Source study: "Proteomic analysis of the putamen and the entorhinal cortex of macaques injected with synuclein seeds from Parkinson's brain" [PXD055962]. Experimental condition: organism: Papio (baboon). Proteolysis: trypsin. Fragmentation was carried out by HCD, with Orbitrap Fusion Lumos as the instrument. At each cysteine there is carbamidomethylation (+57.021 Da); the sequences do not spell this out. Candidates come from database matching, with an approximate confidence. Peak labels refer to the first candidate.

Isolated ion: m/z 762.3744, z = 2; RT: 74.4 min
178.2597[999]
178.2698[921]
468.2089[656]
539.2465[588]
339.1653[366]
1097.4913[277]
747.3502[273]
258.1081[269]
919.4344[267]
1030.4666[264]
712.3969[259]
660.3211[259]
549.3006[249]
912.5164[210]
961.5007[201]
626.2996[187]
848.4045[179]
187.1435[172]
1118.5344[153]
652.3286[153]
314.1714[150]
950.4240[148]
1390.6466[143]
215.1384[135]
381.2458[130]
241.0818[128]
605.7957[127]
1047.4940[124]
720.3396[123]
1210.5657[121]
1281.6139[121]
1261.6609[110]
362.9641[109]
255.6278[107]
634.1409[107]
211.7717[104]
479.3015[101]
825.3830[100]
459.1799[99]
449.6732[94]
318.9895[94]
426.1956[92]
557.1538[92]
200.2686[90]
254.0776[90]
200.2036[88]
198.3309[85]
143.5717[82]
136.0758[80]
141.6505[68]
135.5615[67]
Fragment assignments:
720.3396  y6
950.4240  y8
1097.4913  y9
1210.5657  y10
605.7957  y10++
1281.6139  y11
314.1714  b3
215.1384  a2
Putative peptide: ELALFTEGEDMLR, 0.90
PTMs: none; Share of listed intensity explained: 12%; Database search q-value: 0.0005